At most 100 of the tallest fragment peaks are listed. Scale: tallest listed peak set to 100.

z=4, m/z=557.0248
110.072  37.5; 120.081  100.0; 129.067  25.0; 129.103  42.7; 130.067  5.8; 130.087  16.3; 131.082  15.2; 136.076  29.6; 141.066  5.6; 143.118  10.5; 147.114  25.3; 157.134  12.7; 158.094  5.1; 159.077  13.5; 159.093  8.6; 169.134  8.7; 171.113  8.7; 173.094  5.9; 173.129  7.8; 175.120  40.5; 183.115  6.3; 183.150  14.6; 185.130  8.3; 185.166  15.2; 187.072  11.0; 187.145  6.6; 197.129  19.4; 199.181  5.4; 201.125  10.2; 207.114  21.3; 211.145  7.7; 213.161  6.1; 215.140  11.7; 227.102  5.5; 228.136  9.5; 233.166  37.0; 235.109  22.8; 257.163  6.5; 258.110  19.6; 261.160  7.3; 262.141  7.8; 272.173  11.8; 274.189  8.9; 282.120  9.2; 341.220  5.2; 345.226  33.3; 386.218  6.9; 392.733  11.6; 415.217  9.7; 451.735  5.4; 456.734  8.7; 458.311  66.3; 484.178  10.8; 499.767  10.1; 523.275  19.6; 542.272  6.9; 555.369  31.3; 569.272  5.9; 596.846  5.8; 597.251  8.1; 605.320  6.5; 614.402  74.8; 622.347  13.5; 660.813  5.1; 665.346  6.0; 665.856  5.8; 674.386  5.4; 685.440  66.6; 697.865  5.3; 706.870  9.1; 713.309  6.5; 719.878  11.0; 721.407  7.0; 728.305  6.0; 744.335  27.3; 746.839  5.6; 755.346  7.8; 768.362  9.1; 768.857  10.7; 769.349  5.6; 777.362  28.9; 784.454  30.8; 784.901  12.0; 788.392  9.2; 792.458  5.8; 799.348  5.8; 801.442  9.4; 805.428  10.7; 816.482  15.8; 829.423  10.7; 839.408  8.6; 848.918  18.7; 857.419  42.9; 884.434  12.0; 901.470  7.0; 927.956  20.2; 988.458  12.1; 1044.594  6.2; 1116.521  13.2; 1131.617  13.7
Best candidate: AGELSAEEMDRLMAVVHNPR [confident]
Modifications: none | Molecular formula: C92H153N29O31S2 | Calculated monoisotopic mass: 2224.0729 Da | Error: -1.2 ppm | Explained intensity: 20% | Neutral mass: 2224.070 Da
Matched peaks: y(1) at 175.120, Imm-H at 110.072, b(14)-NH3 2+ at 744.335, b(2) at 129.067, y(16) 2+ at 927.956, y(4) at 523.275, b(3) at 258.110, y(14) 2+ at 848.918, y(5) at 622.347, y(15) 2+ at 884.434, y(2) at 272.173, y(12) 2+ at 719.878, y(4) 2+ at 262.141, y(6) at 721.407, y(3) at 386.218, y(5)-NH3 at 605.320, y(10) 2+ at 596.846, y(7) at 792.458, b(8)-H2O at 769.349, y(1)-NH3 at 158.094

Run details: The peptides come from proteins digested with trypsin. Fragmentation: HCD.